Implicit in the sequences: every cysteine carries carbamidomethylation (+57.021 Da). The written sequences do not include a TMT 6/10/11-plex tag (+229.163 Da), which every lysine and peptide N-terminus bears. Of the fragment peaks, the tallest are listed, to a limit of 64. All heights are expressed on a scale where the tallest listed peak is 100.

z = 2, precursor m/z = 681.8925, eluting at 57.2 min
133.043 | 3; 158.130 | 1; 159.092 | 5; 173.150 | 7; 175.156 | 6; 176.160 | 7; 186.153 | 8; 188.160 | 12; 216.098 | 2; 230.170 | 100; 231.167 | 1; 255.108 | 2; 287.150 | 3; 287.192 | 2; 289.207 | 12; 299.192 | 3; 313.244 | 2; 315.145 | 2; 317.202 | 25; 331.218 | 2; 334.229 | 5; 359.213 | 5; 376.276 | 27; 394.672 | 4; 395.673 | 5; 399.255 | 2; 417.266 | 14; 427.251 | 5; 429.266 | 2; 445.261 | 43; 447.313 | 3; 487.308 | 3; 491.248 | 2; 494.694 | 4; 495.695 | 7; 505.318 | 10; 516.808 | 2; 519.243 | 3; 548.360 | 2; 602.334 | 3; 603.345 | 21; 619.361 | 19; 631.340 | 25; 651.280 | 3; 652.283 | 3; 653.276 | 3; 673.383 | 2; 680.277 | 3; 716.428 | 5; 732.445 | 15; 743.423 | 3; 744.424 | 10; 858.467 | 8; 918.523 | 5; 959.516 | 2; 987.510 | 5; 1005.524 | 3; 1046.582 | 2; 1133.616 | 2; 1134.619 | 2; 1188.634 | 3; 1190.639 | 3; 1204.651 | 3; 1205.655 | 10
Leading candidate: SQWLNEK (99%)
PTMs: only the fixed ones | Elemental formula: C56[13C]8H101N13[15N]2O17 | Calculated monoisotopic mass: 1361.7709 Da | Mass error: -0.3 ppm | Intensity explained: 72% | Bond coverage: 6 of 6 | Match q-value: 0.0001 | Order taken from the database: none
Peak assignments: {"159.092": "immonium W", "230.170": "tag ion", "287.150": "QW-28 internal", "289.207": "a1", "315.145": "QW internal", "317.202": "b1", "376.276": "y1", "417.266": "a2", "427.251": "b2-18", "445.261": "b2", "487.308": "y2-18", "505.318": "y2", "602.334": "y3-17", "603.345": "a3", "619.361": "y3", "631.340": "b3", "673.383": "precursor-17^2", "716.428": "a4", "732.445": "y4", "744.424": "b4", "858.467": "b5", "918.523": "y5", "959.516": "a6", "987.510": "b6", "1046.582": "y6"}

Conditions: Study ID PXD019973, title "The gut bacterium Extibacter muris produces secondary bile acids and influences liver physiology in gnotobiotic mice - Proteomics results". Organism: Mus musculus. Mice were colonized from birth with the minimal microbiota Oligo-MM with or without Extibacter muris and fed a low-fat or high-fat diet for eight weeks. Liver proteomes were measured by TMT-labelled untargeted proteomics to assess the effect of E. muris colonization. Liver lysed in urea/CHAPS buffer, desalted, TMT-10-plex labelled; nano-UPLC (C18, 150 min gradient) on Q Exactive HF; search against mouse UniProt in ProteomeDiscoverer 2.2. Recorded for this sample: material: liver. Enzyme used for proteolysis: trypsin. Data were collected on Q Exactive HF.